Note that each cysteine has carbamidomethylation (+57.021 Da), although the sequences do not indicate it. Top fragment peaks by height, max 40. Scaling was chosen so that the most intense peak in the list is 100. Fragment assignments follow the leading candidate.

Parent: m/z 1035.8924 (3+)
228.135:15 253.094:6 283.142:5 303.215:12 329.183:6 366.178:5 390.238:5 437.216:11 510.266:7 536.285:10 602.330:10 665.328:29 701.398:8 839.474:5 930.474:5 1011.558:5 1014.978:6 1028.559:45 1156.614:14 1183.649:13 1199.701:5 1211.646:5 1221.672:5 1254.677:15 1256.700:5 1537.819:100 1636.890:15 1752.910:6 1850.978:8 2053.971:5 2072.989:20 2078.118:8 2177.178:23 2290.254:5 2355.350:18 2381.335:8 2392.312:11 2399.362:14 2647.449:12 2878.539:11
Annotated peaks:
ion	m/z
y(2)+	303.215
y(5)+	602.330
y(6)+	701.398
y(14)+	1537.819
y(15)+	1636.890
y(20)+	2177.178
y(21)+	2290.254
y(27)+	2878.539
b(2)+	228.135
b(3)+	329.183
b(10)+	1028.559
b(11)+	1156.614
b(18)+	1850.978
b(20)+	2078.118
internal PGQ	283.142
internal PGQVQ	510.266
Peptide matches:
- LNTEGSLTLVQVVDVPGQVQPMVVSPDKR 90%
PTMs: none
Elemental formula: C135H229N37O44S
Calculated mass: 3104.6540 Da
Share of listed intensity explained: 56%
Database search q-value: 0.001
Protein: 6-phosphogluconolactonase (pgl, A0ABD0BUN2)
Protein's organism: Enterobacter cloacae
Observed mass: 3104.655 Da

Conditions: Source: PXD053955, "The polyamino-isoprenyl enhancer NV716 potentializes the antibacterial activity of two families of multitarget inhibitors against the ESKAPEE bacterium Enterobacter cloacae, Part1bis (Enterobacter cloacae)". Species: Enterobacter cloacae. Sample conditions: strain: ATCC 23355; material: cell lysate; extract: streptavidin enrichment of click-labelled proteins. Enzyme: trypsin. These spectra were measured on Q Exactive Plus. Fragments with a clear isotope pattern were recalculated as singly charged ions.